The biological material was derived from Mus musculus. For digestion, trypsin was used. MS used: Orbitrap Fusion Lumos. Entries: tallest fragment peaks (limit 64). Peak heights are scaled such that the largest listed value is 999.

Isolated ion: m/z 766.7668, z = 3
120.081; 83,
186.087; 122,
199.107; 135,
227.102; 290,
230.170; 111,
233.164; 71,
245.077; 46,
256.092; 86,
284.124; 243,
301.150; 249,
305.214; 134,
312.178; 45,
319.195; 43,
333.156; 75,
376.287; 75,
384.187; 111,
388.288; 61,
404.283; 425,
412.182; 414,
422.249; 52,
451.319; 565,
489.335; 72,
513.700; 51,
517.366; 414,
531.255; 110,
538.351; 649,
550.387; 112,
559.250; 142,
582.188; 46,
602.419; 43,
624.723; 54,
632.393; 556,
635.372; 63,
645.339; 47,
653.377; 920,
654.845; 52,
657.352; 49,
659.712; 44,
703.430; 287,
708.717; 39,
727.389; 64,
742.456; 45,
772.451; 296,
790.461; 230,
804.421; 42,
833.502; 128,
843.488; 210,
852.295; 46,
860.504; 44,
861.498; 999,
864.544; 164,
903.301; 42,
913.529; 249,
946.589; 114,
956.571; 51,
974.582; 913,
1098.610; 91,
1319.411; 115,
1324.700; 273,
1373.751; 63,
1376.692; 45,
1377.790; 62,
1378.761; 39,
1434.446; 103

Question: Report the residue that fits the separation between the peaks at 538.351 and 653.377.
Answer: Gap 115.026: aspartate (D), residue mass 115.027.

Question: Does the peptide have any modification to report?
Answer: Yes, list a TMTpro tag on the N-terminus, deamidation on N3 and a TMTpro tag on K16.

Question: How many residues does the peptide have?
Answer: 16 amino acid residues.

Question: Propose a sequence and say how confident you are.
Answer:
#1 [TMTpro]-VLN[Deamidated]ASAIPEGQFIDSK[TMTpro] (prob. 99%)

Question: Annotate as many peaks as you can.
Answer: 451.319 -> y1; 538.351 -> y2; 653.377 -> y3; 913.529 -> y5; 1098.610 -> y7; 1324.700 -> y9; 404.283 -> b1; 517.366 -> b2; 632.393 -> b3; 703.430 -> b4; 790.461 -> b5; 861.498 -> b6; 974.582 -> b7; 635.372 -> y3-H2O; 772.451 -> b5-H2O; 843.488 -> b6-H2O; 956.571 -> b7-H2O; 376.287 -> a1; 833.502 -> a6; 946.589 -> a7; 186.087 -> internal-GQ; 199.107 -> internal-PE-CO; 227.102 -> internal-PE; 284.124 -> internal-PEG; 333.156 -> internal-GQF; 412.182 -> internal-PEGQ; 559.250 -> internal-PEGQF; 120.081 -> immonium F; 305.214 -> cleaved tag